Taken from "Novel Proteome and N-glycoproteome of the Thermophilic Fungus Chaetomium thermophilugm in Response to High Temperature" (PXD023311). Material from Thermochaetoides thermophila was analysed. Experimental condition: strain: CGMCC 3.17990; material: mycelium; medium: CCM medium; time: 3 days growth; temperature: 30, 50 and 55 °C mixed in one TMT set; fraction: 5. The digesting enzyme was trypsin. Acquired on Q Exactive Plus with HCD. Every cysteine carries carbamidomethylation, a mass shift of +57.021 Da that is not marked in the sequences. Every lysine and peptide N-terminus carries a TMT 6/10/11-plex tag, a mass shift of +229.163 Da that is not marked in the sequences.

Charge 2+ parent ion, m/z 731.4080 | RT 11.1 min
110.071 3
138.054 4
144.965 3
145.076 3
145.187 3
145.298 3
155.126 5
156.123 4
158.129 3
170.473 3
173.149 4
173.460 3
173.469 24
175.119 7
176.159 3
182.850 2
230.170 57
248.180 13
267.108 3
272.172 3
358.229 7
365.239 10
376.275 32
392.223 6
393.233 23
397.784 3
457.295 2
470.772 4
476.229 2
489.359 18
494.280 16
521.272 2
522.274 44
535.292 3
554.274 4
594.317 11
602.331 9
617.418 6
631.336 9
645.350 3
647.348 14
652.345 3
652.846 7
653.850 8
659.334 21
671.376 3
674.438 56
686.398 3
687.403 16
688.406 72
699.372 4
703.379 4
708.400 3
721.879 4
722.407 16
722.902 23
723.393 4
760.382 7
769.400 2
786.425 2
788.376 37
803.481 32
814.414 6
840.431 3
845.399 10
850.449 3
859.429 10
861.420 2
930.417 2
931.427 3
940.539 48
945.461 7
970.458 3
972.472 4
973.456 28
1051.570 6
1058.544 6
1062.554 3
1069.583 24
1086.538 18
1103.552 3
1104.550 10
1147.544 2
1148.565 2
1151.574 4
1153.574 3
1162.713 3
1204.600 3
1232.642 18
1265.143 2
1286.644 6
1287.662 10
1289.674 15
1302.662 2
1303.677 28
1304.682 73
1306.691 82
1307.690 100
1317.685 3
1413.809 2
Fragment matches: y1 +K 376.275; y2 +L 489.359; y3 +Q 617.418; y4 +G 674.438; y5 +E 803.481; y6 +H 940.539; y6 2+ 470.772; y7 +E 1069.583; y7 2+ 535.292; b1 +Y 393.233; b2 +E 522.274; b3 +H 659.334; b4 +E 788.376; b5 +G 845.399; b6 +Q 973.456; b7 +L 1086.538; y7-H2O 1051.570; a1 365.239; a2 494.280; a3 631.336; a4 760.382; a6 945.461; a7 1058.544; p-H2O 2+ 722.407; imm H 110.071; whole tag 230.170; p-H2O 2+ isotope 722.902
Proposed sequence: YEHEGQLK
Assignment confidence: firm
Competing matches: none in contention
Modified residues: only the fixed ones
Chemical formula: C60[13C]8H106N14[15N]2O19
Calculated mass: 1460.8029 Da
Matched intensity: 45%
Bond coverage: 7 of 7
Precursor neutral mass: 1460.801 Da
Residues whose order the peaks leave open: none